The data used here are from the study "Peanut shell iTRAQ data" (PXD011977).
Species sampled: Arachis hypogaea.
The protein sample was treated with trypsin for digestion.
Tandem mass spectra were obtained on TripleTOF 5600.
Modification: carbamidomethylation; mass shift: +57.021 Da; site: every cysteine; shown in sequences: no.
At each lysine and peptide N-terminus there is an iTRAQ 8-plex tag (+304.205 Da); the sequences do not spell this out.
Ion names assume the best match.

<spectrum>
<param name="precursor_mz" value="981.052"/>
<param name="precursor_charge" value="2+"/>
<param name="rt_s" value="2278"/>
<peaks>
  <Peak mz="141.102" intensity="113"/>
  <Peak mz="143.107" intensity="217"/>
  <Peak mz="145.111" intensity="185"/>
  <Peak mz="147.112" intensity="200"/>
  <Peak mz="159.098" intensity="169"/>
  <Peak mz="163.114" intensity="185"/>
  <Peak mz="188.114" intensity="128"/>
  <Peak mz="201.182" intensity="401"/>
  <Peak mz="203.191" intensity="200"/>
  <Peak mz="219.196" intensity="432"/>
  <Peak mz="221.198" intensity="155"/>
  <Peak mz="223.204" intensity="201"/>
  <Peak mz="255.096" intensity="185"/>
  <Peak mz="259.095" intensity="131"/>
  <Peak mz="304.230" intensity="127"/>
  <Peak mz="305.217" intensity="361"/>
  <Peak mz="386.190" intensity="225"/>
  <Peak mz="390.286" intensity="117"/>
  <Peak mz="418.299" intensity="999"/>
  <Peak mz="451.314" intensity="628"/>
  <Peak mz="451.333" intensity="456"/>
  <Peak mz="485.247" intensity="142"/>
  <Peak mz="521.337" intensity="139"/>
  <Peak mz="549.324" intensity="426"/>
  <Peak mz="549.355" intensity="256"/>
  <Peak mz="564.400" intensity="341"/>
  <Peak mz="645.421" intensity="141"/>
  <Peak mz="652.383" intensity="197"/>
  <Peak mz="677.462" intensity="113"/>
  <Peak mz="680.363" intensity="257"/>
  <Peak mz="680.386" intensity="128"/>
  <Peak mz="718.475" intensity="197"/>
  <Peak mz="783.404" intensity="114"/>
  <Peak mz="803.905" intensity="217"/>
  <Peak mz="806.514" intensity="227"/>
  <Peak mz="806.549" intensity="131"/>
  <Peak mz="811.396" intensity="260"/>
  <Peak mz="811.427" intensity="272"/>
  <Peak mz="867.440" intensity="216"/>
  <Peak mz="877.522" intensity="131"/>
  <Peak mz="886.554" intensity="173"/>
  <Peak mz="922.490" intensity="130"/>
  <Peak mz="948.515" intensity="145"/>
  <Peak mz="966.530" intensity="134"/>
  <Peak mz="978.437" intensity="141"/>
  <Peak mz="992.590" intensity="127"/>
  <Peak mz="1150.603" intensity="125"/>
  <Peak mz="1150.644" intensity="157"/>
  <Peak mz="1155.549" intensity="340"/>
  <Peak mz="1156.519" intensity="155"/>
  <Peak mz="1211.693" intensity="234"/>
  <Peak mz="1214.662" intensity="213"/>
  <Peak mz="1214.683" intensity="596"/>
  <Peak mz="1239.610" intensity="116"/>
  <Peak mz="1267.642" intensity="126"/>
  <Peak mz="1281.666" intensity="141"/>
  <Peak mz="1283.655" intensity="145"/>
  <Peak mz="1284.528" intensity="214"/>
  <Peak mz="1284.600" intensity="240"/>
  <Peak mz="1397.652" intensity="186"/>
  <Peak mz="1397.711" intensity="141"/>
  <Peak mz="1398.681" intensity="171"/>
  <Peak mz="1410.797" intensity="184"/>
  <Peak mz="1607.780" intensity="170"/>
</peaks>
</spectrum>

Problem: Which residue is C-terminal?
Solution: K, that is, lysine.

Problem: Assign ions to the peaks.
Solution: y1 +K at 451.314 | y2 +I at 564.400 | y4 +EI at 806.514 | y6 +AD at 992.590 | y8 +GT at 1150.644 | b1 +L at 418.299 | b3 +MM at 680.386 | b4 +M at 811.427 | b8 at 1155.549 | b9 +E at 1284.600 | b10 +I at 1397.652 | a2 at 521.337 | a3 at 652.383

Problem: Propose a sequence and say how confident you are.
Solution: LMMMGTADEIIK [0.99]

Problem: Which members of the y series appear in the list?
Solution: y1, y2, y4, y6 and y8.